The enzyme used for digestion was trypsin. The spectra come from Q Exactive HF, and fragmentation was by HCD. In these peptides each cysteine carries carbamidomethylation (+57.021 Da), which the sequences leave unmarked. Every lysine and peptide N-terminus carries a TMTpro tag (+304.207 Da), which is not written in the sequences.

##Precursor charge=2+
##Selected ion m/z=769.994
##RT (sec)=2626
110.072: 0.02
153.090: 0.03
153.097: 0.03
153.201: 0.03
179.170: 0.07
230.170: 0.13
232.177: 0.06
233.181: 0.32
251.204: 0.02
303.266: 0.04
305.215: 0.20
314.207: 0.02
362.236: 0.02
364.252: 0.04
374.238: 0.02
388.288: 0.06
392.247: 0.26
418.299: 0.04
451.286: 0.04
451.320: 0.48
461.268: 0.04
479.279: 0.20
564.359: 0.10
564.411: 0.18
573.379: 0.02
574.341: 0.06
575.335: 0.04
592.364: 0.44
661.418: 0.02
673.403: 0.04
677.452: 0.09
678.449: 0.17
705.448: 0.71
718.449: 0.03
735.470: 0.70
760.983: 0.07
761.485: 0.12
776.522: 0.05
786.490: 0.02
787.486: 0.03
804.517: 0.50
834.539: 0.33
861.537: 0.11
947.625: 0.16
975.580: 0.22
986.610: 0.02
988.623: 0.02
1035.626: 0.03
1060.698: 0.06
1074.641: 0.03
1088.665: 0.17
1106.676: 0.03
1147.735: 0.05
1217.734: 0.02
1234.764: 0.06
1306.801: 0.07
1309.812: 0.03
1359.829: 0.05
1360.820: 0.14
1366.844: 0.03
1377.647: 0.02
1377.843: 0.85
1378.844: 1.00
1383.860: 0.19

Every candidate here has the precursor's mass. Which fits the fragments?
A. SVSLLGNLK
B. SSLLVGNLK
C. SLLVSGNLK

(B)
Totals of matched b and y ions: 10 for A, 16 for B and 10 for C.

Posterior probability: 0.99
Interpreted peaks:
mz,ion
705.448,b(4)
735.470,y(4)
804.517,b(5)
451.320,y(1)
592.364,b(3)
834.539,y(5)
392.247,b(1)
975.580,b(7)
305.215,tag ion
479.279,b(2)
564.411,y(2)
678.449,y(3)
1088.665,b(8)
947.625,y(6)
761.485,precursor-17(2+)
861.537,b(6)
677.452,a(4)
760.983,precursor-18(2+)
1060.698,y(7)
1147.735,y(8)
776.522,a(5)
364.252,a(1)
461.268,b(2)-18
451.286,a(2)
718.449,y(4)-17
314.207,int SLL
661.418,y(3)-17